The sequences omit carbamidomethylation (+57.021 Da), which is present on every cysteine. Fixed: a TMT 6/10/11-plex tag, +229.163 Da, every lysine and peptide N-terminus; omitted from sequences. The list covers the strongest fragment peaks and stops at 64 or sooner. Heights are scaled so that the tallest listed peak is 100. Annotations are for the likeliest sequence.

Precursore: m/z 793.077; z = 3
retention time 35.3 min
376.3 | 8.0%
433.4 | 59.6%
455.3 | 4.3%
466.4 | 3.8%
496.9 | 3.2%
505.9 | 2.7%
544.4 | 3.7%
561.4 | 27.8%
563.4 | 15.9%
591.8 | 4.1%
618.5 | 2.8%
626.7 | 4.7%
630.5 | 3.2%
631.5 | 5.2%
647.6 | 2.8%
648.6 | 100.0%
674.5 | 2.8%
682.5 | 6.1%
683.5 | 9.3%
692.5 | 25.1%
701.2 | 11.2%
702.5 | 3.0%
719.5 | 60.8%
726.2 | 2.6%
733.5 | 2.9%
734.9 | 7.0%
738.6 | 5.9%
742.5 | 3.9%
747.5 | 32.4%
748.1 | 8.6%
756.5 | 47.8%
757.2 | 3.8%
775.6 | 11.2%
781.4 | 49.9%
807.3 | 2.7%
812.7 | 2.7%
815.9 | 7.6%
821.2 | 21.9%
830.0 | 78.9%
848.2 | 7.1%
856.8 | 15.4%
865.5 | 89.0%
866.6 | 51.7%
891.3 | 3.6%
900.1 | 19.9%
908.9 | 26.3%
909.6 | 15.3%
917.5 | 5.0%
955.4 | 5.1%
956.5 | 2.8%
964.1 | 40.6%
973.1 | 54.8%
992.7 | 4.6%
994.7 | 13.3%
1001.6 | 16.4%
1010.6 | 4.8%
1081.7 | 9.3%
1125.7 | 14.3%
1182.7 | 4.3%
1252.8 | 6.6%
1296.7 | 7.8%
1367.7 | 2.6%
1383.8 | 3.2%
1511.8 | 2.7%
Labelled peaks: y(1) +K 376.3 | y(2) +G 433.4 | y(3) +Q 561.4 | y(4) +S 648.6 | y(5) +A 719.5 | y(6) +F 866.6 | y(7) +Q 994.7 | y(8) +S 1081.7 | y(10) +GN 1252.8 | y(11) +D 1367.7 | y(12)²⁺ +T 734.9 | b(2) +VH 466.4 | b(4) +SE 682.5 | b(5) +V 781.4 | b(6) +Q 909.6 | b(6)²⁺ 455.3 | b(7) +T 1010.6 | b(7)²⁺ 505.9 | b(8) +D 1125.7 | b(8)²⁺ 563.4 | b(9) +G 1182.7 | b(9)²⁺ 591.8 | b(10) +N 1296.7 | b(11) +S 1383.8 | b(11)²⁺ 692.5 | b(12) +Q 1511.8 | b(12)²⁺ 756.5 | b(13)²⁺ +F 830.0 | b(14)²⁺ +A 865.5 | b(15)²⁺ +S 908.9 | b(16)²⁺ +Q 973.1 | b(17)²⁺ +G 1001.6 | y(3)-NH3 544.4 | y(4)-H2O 630.5 | y(4)-NH3 631.5 | y(5)-NH3 702.5 | b(11)-H2O²⁺ 683.5 | b(12)-H2O²⁺ 747.5 | b(13)-H2O²⁺ 821.2 | b(14)-H2O²⁺ 856.8 | b(15)-H2O²⁺ 900.1 | b(16)-H2O²⁺ 964.1
Top candidate: VHSEVQTDGNSQFASQGK, high
Modifications: only the fixed ones
Cleavages seen: 15 of 17
Protein: Coiled-coil domain-containing protein 14 (CCDC14, Q49A88)
Location: 274-291
Precursor neutral mass: 2376.209 Da

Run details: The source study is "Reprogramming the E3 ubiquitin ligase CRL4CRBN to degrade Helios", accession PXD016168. Origin (species): Homo sapiens. Recorded for this sample: run type: fraction series; strain: Jurkat; material: cells; health: T-cell acute lymphoblastic leukemia cell line; time: 4 hours; tmt channels: vehicle (DMSO) x3, ALV1 1 µM, ALV2 1 µM; fraction: 19. The digest was prepared with trypsin. Spectra were acquired by CID fragmentation; the instrument was Orbitrap Fusion Lumos. MS2 resolution: low (0.5 m/z tolerance).